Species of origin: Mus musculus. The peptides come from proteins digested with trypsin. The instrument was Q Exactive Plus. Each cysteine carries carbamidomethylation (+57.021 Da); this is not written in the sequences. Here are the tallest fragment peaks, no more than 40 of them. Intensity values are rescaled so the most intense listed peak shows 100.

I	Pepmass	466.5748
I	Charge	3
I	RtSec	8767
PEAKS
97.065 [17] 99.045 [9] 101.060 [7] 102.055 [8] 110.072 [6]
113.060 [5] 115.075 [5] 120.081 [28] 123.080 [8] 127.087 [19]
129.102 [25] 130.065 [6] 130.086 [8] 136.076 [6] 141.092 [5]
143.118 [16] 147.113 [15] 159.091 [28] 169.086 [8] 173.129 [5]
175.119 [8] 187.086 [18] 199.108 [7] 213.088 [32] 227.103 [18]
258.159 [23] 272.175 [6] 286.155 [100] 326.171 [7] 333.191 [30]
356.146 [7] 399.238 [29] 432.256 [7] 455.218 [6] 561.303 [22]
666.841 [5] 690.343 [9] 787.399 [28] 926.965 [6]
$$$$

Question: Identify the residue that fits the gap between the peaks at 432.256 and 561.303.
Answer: Subtraction gives 129.047, which matches the residue mass of glutamate (E) (129.043).

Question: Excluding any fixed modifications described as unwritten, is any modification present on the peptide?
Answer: None.

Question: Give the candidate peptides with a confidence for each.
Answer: VWIPDPEEVWK (99%)

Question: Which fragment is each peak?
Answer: 286.155 b2 | 213.088 PD internal | 333.191 y2 | 399.238 b3 | 787.399 y6 | 159.091 Imm-W | 129.102 y1-H2O | 258.159 a2 | 561.303 y4 | 227.103 PE internal | 147.113 y1 | 690.343 y5 | 102.055 Imm-E | 130.086 y1-NH3 | 356.146 PEE internal | 199.108 PE-CO internal | 326.171 IPD internal | 432.256 y3

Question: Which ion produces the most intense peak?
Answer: The signal at m/z 286.155 is annotated b2: the first 2 residues (VW), charge 1+.

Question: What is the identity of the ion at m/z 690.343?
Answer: mz=690.343; ion=y5; description=the last 5 residues (EEVWK), charge 1+

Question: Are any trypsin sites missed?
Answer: None present.